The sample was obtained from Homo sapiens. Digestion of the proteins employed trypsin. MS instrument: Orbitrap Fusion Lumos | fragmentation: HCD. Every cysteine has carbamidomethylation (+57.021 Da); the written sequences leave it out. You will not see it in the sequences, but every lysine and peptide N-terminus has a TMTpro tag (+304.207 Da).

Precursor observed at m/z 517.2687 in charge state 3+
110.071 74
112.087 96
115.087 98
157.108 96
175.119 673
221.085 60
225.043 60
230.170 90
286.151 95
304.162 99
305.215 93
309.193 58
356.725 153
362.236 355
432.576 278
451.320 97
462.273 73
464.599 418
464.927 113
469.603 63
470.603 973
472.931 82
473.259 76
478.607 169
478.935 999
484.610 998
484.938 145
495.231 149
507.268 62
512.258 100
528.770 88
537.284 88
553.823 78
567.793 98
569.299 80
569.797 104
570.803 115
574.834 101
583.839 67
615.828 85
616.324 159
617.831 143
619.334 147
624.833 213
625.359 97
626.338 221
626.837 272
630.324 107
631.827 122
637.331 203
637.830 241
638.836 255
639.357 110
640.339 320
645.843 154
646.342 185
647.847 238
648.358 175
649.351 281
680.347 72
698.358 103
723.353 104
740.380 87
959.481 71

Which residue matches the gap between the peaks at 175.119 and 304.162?
The spacing comes out at 129.043. That corresponds to glutamate (E), residue mass 129.043.

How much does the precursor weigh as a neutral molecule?
Applying (m/z − 1.00728) × 3 yields 1548.784 Da.

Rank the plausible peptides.
GPPRGPGS(ph)RER (confident)

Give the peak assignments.
- prec-H3PO4^3, 484.610
- y1, 175.119
- b1, 362.236
- b4^2, 356.725
- b10-H3PO4^2, 639.357
- b9-H3PO4^2, 574.834
- y2, 304.162
- y1-H2O, 157.108
- immonium R-NH3, 112.087
- y2-H2O, 286.151
- cleaved tag, 305.215
- y7-H3PO4, 740.380
- b7^2, 462.273

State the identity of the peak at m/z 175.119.
That's y1 at m/z 175.119, in other words the last residue (R), charge 1+.

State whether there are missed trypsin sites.
The count is 2, after R4 and R9.